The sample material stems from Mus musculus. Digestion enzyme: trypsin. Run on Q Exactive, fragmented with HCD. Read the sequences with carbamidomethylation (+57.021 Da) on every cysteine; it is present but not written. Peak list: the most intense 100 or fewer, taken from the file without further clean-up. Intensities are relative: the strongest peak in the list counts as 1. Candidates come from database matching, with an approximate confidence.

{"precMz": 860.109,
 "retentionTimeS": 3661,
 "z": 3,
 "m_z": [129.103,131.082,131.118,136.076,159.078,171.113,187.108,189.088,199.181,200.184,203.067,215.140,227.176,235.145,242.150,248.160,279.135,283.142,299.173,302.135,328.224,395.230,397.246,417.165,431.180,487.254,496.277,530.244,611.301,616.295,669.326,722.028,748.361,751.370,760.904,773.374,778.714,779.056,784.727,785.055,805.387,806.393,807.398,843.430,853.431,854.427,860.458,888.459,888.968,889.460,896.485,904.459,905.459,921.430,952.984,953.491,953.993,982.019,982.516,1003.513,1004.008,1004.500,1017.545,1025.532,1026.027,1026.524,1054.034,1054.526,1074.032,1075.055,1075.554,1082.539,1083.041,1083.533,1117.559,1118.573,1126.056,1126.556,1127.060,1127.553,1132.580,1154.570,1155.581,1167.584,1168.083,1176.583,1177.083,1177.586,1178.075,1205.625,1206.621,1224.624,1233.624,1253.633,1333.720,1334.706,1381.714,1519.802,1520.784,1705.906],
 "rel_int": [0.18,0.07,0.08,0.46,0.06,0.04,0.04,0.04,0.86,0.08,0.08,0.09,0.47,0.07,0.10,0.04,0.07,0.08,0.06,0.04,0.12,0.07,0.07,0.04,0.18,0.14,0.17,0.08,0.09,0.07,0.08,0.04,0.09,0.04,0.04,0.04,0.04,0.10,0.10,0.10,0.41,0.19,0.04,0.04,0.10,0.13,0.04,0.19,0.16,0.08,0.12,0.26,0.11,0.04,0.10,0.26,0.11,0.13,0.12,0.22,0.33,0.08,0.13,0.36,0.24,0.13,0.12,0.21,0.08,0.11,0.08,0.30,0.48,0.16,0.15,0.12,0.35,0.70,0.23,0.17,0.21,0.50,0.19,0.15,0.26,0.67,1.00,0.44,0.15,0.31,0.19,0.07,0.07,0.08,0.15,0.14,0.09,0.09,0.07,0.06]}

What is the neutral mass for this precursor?
2577.305 Da, which is the difference m/z − 1.00728 multiplied by 3.

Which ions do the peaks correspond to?
248.160 y2 +TK; 395.230 y3 +F; 496.277 y4 +T; 611.301 y5 +D; 748.361 y6 +H; 805.387 y7 +G; 904.459 y8 +V; 1017.545 y9 +L; 1205.625 y11 +ST; 1333.720 y12 +K; 1519.802 y13 +W; 888.459 y16++ +ANA; 952.984 y17++ +E; 1003.513 y18++ +T; 1054.034 y19++ +T; 1082.539 y20++ +G; 1126.056 y21++ +S; 1176.583 y22++ +T; 784.727 y22+++; 227.176 b2 +LL; 328.224 b3 +T; 129.103 y1-H2O; 1074.032 y20-NH3++; 1117.559 y21-NH3++; 1167.584 y22-H2O++; 1168.083 y22-NH3++; 1224.624 y23-NH3++; 397.246 b4-H2O; 199.181 a2; 854.427 p-NH3+++; 131.082 internal GT-CO; 159.078 internal GT; 189.088 internal TS; 215.140 internal LT; 302.135 internal TEA; 200.184 a2 isotope; 785.055 y22+++ isotope; 806.393 y7 isotope; 807.398 y7 2nd isotope; 905.459 y8 isotope; 1004.008 y18++ isotope; 1083.041 y20++ isotope; 1126.556 y21++ isotope; 1127.060 y21++ 2nd isotope; 1127.553 y21++ 3rd isotope; 1177.083 y22++ isotope; 1177.586 y22++ 2nd isotope; 1206.621 y11 isotope

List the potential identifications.
* LLTSGTTEANAWKSTLVGHDTFTK (0.99)